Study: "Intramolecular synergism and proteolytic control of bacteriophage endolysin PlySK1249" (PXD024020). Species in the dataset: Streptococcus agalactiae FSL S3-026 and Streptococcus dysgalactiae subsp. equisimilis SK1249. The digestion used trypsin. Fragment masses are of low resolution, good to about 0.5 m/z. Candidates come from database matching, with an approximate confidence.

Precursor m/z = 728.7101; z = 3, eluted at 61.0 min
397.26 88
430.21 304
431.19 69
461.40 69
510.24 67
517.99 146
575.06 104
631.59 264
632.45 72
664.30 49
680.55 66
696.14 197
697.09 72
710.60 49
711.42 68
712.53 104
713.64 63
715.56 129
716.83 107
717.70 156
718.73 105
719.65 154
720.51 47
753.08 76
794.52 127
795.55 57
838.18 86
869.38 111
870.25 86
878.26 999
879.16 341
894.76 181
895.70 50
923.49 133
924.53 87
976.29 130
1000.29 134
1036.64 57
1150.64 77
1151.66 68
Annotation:
y3	397.26
b4	430.21
b4 iso1	431.19
b8²⁺	461.40
b9²⁺	517.99
b10²⁺	575.06
b11²⁺	631.59
b6	664.30
y6	680.55
b12²⁺	696.14
b13²⁺	753.08
y7	794.52
y7 iso1	795.55
b15²⁺	838.18
y15²⁺	878.26
b16²⁺	894.76
y8	923.49
y8 iso1	924.53
b17²⁺	976.29
y17²⁺	1000.29
y9	1036.64
y10	1150.64
y10 iso1	1151.66
Matches: {"GKEDPHAWLNLENGIIYSK": "99%"}
Monoisotopic mass: 2183.1011 Da
Precursor mass error: +3.4 ppm
Bond coverage: 12 of 18
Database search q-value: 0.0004
Measured neutral mass: 2183.108 Da
Order not shown by the fragments: G1-K2, E3-D4, P5-H6, A7-W8, G14-I15, S18-K19